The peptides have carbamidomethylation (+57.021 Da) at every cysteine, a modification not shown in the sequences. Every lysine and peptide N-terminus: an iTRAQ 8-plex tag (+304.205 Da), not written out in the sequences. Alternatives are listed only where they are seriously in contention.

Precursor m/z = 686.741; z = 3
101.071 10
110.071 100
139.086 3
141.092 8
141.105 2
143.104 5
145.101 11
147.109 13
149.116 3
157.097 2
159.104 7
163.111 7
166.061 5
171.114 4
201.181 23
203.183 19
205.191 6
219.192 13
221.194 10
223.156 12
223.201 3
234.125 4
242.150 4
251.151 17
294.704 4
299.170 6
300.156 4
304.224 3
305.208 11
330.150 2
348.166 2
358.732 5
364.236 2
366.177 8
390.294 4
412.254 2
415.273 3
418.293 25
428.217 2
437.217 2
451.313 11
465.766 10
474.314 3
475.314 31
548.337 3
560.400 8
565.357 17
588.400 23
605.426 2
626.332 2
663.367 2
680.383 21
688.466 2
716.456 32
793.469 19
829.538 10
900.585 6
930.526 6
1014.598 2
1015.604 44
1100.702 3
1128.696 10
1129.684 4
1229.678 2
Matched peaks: y1 +K (451.313); y2 +N (565.357); y3 +D (680.383); y4 +L (793.469); y5 +H (930.526); y5++ (465.766); y8 +ADL (1229.678); b1 +L (418.293); b2 +G (475.314); b3 +I (588.400); b4 +Q (716.456); b5 +L (829.538); b6 +A (900.585); b7 +D (1015.604); b8 +L (1128.696); y2-NH3 (548.337); y3-NH3 (663.367); a1 (390.294); a3 (560.400); a4 (688.466); internal-LH-CO (223.156); internal-IQ (242.150); internal-LH (251.151); internal-GIQ (299.170); internal-LAD (300.156); internal-DLH (366.177); internal-GIQL (412.254); imm. Q (101.071); imm. H (110.071); tag ion (305.208)
Likeliest peptide: LGIQLADLHLDNK
Est. probability: 99%
Other candidates: nothing close
Modifications: only the fixed ones
Elemental formula: C78[13C]14H156N24[15N]2O26
Intensity explained: 71%
Neutral mass: 2057.201 Da
Order not fixed by the main ion series: none

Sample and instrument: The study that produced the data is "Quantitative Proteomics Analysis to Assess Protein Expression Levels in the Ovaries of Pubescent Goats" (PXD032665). Derived from Capra hircus. Sample details: strain: Anhui white goat; material: ovary; itraq mix: prepubertal and pubertal ovaries. Cleaved with trypsin. Instrument for these spectra: Q Exactive HF.